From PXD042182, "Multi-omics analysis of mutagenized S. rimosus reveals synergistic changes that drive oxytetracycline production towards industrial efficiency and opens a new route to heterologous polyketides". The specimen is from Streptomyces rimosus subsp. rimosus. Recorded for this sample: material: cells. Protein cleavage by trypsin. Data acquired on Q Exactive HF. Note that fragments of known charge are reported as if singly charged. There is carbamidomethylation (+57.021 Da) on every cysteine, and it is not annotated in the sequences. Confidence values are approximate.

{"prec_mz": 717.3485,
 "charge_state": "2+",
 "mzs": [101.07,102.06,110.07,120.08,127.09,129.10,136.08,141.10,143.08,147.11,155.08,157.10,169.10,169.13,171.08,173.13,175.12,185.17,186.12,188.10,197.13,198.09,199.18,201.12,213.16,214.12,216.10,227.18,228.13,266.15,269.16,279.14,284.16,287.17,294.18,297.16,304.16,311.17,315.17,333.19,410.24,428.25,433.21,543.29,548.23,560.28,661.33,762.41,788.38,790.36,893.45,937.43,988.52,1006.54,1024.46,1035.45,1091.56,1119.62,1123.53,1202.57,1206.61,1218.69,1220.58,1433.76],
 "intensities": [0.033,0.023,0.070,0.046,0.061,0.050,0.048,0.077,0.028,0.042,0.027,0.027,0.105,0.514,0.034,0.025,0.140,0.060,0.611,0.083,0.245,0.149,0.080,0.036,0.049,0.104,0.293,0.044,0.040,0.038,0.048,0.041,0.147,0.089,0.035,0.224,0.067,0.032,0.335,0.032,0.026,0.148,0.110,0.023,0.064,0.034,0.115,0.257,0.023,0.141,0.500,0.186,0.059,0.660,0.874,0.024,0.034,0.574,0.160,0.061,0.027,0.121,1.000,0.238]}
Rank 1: NVPVSFEIDEER
Estimated confidence: 0.99
Next best: nothing close
Modifications: none; Molecular formula: C62H96N16O23; Explained intensity: 40%; Backbone bonds with an ion: 9 of 11; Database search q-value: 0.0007
Fragment annotation: 1220.58 y10, 1024.46 y8, 186.12 a2, 937.43 y7, 1123.53 y9, 284.16 internal PVS, 790.36 y6, 175.12 y1, 433.21 y3, 214.12 b2, 304.16 y2, 548.23 y4, 1202.57 y10-H2O, 120.08 F immonium, 266.15 internal PVS-H2O, 560.28 internal PVSFE, 311.17 b3, 410.24 b4, 102.06 E immonium